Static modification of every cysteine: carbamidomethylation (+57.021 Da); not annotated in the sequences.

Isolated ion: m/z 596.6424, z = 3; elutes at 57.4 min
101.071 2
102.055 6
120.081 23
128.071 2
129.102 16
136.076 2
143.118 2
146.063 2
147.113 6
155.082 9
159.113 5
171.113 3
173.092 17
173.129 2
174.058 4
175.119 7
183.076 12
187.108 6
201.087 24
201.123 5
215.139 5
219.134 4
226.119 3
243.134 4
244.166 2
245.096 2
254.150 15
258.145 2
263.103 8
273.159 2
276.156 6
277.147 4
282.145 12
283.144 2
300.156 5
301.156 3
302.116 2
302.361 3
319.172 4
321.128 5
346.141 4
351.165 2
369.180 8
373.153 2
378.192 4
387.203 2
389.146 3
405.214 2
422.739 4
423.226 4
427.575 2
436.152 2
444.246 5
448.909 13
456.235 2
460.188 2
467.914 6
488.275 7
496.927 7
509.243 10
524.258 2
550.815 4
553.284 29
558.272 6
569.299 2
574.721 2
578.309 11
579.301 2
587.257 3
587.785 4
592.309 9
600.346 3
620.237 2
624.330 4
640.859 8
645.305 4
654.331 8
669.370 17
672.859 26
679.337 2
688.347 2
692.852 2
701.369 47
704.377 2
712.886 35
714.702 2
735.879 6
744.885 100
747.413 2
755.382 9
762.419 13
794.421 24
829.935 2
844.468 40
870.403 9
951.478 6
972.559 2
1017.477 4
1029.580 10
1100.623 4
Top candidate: EAVSGPM[Oxidation]AGKPFRPQSL
Match confidence: near certain, 99%
Precursor mass error: +1.0 ppm
Backbone bonds with an ion: 14 of 16
Species: Homo sapiens
Precursor neutral mass: 1786.905 Da
Fragment ions: 219.134 (y2) | 444.246 (y4) | 600.346 (y5) | 747.413 (y6) | 844.468 (y7) | 422.739 (y7^2) | 972.559 (y8) | 1029.580 (y9) | 1100.623 (y10) | 550.815 (y10^2) | 624.330 (y11^2) | 672.859 (y12^2) | 701.369 (y13^2) | 744.885 (y14^2) | 496.927 (y14^3) | 794.421 (y15^2) | 829.935 (y16^2) | 201.087 (b2) | 300.156 (b3) | 201.123 (y2-H2O) | 640.859 (y12-CH4SO^2) | 669.370 (y13-CH4SO^2) | 692.852 (y13-NH3^2) | 712.886 (y14-CH4SO^2) | 735.879 (y14-H2O^2) | 762.419 (y15-CH4SO^2) | 183.076 (b2-H2O) | 282.145 (b3-H2O) | 369.180 (b4-H2O) | 102.055 (a1) | 173.092 (a2) | 143.118 (internal-AV-CO) | 155.082 (internal-GP) | 159.113 (internal-VS-CO) | 171.113 (internal-AV) | 187.108 (internal-VS) | 226.119 (internal-PQ) | 245.096 (internal-PM[Oxidation]) | 258.145 (internal-AVS) | 302.116 (internal-GPM[Oxidation]) | 373.153 (internal-GPM[Oxidation]A) | 389.146 (internal-SGPM[Oxidation]) | 101.071 (imm Q) | 120.081 (imm F)

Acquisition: Sampled organism(s): Homo sapiens. Sample details: material: cultured breast cancer cells. Fragmentation was done with HCD.